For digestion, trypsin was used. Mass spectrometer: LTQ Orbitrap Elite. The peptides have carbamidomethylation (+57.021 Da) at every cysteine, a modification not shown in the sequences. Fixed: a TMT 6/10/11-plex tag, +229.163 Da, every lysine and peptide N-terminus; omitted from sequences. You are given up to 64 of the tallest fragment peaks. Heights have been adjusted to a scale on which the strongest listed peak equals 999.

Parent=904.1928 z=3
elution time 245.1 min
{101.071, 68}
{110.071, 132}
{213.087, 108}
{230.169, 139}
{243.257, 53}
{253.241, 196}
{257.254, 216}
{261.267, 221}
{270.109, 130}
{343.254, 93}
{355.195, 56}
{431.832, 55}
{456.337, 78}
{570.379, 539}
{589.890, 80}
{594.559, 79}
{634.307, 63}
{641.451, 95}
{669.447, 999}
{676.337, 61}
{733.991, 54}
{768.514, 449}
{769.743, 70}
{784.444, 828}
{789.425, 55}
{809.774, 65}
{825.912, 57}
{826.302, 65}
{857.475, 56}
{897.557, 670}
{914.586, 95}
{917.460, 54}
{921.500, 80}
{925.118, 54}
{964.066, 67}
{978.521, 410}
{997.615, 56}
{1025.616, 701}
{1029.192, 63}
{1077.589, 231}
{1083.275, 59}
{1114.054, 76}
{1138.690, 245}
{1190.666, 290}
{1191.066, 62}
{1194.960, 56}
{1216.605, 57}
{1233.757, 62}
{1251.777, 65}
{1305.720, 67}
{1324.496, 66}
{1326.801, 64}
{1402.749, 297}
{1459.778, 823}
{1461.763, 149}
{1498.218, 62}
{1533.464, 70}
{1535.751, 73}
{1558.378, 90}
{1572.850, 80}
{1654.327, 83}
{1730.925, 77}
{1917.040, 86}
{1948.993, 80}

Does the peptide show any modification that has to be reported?
No, none.

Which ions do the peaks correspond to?
669.447 b4; 784.444 y6; 1459.778 y13; 1025.616 b7; 897.557 b6; 570.379 b3; 768.514 b5; 978.521 y8; 1402.749 y12; 1190.666 y10; 1138.690 b8; 1077.589 y9; 230.169 intact tag; 110.071 imm. H; 270.109 internal GPD; 213.087 internal PD; 641.451 a4; 343.254 b1; 1572.850 y14; 921.500 y7; 456.337 b2; 101.071 imm. Q; 964.066 b16++; 1251.777 b9; 1233.757 b9-H2O; 997.615 a7

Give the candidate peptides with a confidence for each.
LLNVVEQLIGPDIVGHPVWNLR - high, 99%

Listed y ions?
y6, y7, y8, y9, y10, y12, y13 and y14.